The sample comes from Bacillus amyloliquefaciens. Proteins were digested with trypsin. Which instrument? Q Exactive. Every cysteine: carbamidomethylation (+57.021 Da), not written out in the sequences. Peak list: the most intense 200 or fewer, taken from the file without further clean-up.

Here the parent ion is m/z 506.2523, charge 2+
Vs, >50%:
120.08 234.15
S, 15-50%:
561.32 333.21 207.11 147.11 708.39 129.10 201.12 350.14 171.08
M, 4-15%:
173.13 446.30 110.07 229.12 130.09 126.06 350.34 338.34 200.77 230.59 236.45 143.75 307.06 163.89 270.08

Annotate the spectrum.
147.11 [y1] | 234.15 [y2] | 333.21 [y3] | 446.30 [y4] | 561.32 [y5] | 708.39 [y6] | 129.10 [y1-H2O] | 130.09 [y1-NH3] | 201.12 [int DI-CO] | 229.12 [int DI] | 350.14 [int SFD] | 120.08 [imm. F]

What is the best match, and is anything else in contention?
ESSFDIVSK (confident)

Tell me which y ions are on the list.
y1, y2, y3, y4, y5 and y6.

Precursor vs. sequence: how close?
The mass error is -2.0 ppm, as the calculated m/z is 506.2533.